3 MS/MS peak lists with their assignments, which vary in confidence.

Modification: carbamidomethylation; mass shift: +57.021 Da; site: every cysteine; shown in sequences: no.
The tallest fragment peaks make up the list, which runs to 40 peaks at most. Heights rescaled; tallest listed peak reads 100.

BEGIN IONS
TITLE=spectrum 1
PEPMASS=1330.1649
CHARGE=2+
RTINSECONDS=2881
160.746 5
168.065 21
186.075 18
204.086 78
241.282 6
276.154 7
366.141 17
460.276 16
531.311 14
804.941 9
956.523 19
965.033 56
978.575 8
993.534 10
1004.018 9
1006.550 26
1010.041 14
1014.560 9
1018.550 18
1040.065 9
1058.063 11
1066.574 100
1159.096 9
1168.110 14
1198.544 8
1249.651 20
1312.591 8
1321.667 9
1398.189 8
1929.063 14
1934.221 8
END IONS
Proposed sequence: unidentified

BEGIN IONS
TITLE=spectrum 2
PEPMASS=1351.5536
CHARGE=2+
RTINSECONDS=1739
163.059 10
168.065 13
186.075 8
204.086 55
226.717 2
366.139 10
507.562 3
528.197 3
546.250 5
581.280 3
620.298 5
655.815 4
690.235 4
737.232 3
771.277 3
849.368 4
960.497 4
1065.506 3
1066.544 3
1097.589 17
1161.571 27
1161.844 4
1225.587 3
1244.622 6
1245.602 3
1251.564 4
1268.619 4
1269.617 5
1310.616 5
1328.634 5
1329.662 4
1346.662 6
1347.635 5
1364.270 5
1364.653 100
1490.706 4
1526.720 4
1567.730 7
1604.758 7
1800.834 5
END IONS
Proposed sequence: N[Glycan:HexNAc2Hex7]STTLVMHMK, probability 90%
Precursor mass error: -1.5 ppm
Share of listed intensity explained: 63%
Fragment matches: 168.065 HexNAc-2H2O | 186.075 HexNAc-H2O | 204.086 HexNAc | 366.139 HexHexNAc | 528.197 Hex2HexNAc | 546.250 y4 | 581.280 Y0++ | 960.497 y8 | 1161.571 Y0 | 1364.653 Y1 | 1567.730 Y2

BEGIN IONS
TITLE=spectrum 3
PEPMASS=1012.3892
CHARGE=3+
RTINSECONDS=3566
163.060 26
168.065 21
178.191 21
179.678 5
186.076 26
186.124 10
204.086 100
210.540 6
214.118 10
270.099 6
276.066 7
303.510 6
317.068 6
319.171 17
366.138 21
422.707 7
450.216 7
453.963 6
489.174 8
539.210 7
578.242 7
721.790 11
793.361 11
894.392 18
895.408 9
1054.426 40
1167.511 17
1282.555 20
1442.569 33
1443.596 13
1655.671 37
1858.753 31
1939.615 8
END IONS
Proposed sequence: N[Glycan:HexNAc2Hex6]VCDICTDDLMGSR isolated at M+1, probability 90%
Share of listed intensity explained: 77%
Fragment matches: 168.065 HexNAc-2H2O | 186.076 HexNAc-H2O | 186.124 a2 | 204.086 HexNAc | 214.118 b2 | 276.066 CD internal | 319.171 y3 | 366.138 HexHexNAc | 450.216 y4 | 489.174 b4 | 721.790 y12++ | 793.361 y7 | 894.392 y8 | 1054.426 y9 | 1167.511 y10 | 1282.555 y11 | 1442.569 y12 | 1655.671 Y0 | 1858.753 Y1

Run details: Organism(s): Homo sapiens. Cleavage enzyme: trypsin. Mass spectrometer: Orbitrap Fusion Lumos.